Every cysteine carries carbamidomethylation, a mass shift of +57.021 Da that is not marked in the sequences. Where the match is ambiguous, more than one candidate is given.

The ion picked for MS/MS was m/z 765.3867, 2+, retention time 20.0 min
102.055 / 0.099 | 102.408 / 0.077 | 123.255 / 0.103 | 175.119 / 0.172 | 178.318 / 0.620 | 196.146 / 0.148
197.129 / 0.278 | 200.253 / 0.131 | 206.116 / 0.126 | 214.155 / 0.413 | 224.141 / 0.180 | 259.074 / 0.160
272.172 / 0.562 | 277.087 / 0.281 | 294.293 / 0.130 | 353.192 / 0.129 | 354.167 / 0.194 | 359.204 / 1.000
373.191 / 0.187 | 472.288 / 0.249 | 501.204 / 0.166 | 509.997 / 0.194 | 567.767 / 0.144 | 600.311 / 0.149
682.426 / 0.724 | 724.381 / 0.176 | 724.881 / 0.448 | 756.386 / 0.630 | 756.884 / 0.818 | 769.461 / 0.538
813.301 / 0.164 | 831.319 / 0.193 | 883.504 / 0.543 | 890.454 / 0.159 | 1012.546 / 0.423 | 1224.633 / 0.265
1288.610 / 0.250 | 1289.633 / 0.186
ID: QLEM(+15.99)ENSPLLSPR 0.99
Modifications: oxidation on M4; Mass error: +2.2 ppm; Intensity explained: 69%; Bonds covered: 9 of 12; Protein match: Band 4.1-like protein 5 (EPB41L5, Q9HCM4); Measured neutral mass: 1528.759 Da; Residues the ladder does not order: Q1-L2, E3-M4, P8-L9
Fragment ions: 359.20 = y3, 756.88 = prec-H2O++ isotope, 682.43 = y6, 756.39 = prec-H2O++, 272.17 = y2, 883.50 = y8, 769.46 = y7, 1012.55 = y9, 214.16 = a2, 277.09 = EM(+15.99) internal, 1224.63 = y11-CH4SO, 1288.61 = y11, 472.29 = y4, 354.17 = b3-NH3, 831.32 = b7-NH3, 224.14 = b2-H2O, 175.12 = y1, 501.20 = b4-NH3, 259.07 = EM(+15.99)-H2O internal, 102.06 = Imm-E

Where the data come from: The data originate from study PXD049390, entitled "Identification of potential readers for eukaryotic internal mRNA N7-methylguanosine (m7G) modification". The sample originates from Homo sapiens. Recorded for this sample: strain: HepG2; material: cell lysate; extract: biotinylated RNA probe streptavidin pull-down; fraction: gel band 04. Protease: trypsin. The measurements were made on Orbitrap Fusion Lumos.